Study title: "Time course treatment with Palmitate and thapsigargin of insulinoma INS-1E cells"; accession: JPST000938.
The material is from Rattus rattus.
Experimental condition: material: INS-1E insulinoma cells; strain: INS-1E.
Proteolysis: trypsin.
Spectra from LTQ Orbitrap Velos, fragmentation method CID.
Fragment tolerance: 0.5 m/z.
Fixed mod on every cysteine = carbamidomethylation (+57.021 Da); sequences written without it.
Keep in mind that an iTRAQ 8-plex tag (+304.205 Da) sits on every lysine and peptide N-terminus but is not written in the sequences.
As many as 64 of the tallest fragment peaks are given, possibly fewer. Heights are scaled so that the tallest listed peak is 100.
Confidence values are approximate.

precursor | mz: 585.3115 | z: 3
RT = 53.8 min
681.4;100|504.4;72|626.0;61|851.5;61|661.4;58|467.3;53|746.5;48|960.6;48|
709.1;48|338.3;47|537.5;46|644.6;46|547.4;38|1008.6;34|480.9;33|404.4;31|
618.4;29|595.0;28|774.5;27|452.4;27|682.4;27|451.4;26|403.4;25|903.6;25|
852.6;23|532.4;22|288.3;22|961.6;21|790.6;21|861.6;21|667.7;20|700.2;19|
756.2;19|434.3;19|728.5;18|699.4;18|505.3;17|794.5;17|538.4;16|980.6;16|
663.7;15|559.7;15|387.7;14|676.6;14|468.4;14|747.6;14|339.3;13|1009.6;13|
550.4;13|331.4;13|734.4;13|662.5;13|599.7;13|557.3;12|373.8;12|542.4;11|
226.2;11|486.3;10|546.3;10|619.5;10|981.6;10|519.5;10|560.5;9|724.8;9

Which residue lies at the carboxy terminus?
Arginine (R).

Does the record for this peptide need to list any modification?
No modifications to list.

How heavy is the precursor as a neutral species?
The m/z less the proton mass (1.00728), all multiplied by 3, is 1752.913 Da.

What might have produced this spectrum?
VQELEGLDVEYR
Chance of being right: 0.99

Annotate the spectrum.
- y2, 338.3
- b1, 404.4
- y3, 467.3
- y3 isotope, 468.4
- b6++, 480.9
- a2, 504.4
- b2, 532.4
- b7++, 537.5
- y9++, 547.4
- b8++, 595.0
- b9++, 644.6
- b3, 661.4
- b3 isotope, 662.5
- y5, 681.4
- y5 isotope, 682.4
- b10++, 709.1
- b4, 774.5
- b11++, 790.6
- y6, 794.5
- y7, 851.5
- y7 isotope, 852.6
- b5, 903.6
- b6, 960.6
- b6 isotope, 961.6
- y8, 980.6
- y8 isotope, 981.6

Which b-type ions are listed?
b1, b2, b3, b4, b5, b6, b7, b8, b9, b10 and b11.